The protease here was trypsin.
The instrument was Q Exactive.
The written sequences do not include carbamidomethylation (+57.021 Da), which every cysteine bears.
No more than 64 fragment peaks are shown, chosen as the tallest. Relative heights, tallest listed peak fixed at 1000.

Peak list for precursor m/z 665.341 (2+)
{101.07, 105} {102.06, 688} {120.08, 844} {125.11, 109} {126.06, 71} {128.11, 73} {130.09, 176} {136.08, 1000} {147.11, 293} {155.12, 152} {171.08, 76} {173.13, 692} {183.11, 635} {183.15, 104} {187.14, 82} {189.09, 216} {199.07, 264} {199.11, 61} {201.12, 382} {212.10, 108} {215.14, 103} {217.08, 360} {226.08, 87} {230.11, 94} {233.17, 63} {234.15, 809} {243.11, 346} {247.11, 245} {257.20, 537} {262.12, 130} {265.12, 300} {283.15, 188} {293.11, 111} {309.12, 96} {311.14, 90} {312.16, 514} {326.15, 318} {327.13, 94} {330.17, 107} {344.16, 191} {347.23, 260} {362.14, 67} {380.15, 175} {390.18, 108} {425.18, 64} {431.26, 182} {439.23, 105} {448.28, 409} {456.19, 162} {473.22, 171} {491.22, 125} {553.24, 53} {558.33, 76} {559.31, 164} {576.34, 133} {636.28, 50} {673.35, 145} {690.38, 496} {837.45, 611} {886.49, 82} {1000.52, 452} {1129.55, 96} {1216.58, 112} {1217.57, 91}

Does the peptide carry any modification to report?
No modification to report.

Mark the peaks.
Y immonium at 136.08 | F immonium at 120.08 | y(2) at 234.15 | a(2) at 173.13 | E immonium at 102.06 | b(2)-H2O at 183.11 | y(7) at 837.45 | b(3)-H2O at 312.16 | y(6) at 690.38 | y(8) at 1000.52 | y(4) at 448.28 | b(2) at 201.12 | internal-SE at 217.08 | internal-NQ at 243.11 | internal-NQT-H2O at 326.15 | internal-EY-CO at 265.12 | y(1) at 147.11 | internal-SE-H2O at 199.07 | y(3) at 347.23 | internal-SE-CO at 189.09 | internal-NQT at 344.16 | internal-YF-CO at 283.15 | y(1)-NH3 at 130.09 | internal-SEY at 380.15 | y(5)-NH3 at 559.31 | y(6)-NH3 at 673.35 | y(5) at 576.34 | internal-FN at 262.12 | y(10) at 1216.58 | internal-EY at 293.11 | internal-QT-H2O at 212.10 | internal-FNQ at 390.18 | b(3) at 330.17 | Q immonium at 101.07 | internal-TI at 215.14 | y(9) at 1129.55 | internal-QT at 230.11 | internal-YF at 311.14 | internal-TI-CO at 187.14 | y(5)-H2O at 558.33 | internal-SEY-H2O at 362.14 | internal-YFN at 425.18 | internal-YFNQ at 553.24

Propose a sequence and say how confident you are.
LSEYFNQTISK
Confidence in the match: 0.99